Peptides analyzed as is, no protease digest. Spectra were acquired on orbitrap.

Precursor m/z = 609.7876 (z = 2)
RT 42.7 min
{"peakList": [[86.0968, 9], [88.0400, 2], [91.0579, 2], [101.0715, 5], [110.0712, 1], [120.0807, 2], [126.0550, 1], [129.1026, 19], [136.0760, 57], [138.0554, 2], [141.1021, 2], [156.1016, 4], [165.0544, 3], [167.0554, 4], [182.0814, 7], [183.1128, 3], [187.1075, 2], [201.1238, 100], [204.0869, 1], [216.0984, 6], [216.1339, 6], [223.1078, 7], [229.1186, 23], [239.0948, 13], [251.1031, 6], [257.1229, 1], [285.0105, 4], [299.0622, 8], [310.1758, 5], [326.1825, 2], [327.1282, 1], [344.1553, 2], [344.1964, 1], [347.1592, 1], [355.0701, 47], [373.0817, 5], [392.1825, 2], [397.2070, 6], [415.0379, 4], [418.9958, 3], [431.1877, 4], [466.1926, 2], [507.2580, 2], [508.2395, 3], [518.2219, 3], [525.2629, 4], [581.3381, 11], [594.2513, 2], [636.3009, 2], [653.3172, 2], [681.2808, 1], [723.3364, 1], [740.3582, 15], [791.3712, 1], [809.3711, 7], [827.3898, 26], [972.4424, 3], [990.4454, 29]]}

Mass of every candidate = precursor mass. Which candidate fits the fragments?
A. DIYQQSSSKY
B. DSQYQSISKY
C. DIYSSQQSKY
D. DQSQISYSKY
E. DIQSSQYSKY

C: DIYSSQQSKY. b and y ions that find a matching peak: 7 for A, 3 for B, 10 for C, 3 for D and 5 for E.

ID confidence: 99%
Peak annotations:
- y1 +Y, 182.0814
- y2 +K, 310.1758
- y3 +S, 397.2070
- y4 +Q, 525.2629
- y5 +Q, 653.3172
- y6 +S, 740.3582
- y7 +S, 827.3898
- y8 +Y, 990.4454
- b2 +DI, 229.1186
- b3 +Y, 392.1825
- y4-H2O, 507.2580
- y4-NH3, 508.2395
- y5-NH3, 636.3009
- y6-NH3, 723.3364
- y7-H2O, 809.3711
- y8-H2O, 972.4424
- a1, 88.0400
- a2, 201.1238
- SQ internal, 216.0984
- SK internal, 216.1339
- YS-CO internal, 223.1078
- YS internal, 251.1031
- QQ internal, 257.1229
- SQQ internal, 344.1553
- SSQQ internal, 431.1877
- YSSQ internal, 466.1926
- immonium L/I, 86.0968
- immonium Q, 101.0715
- immonium Y, 136.0760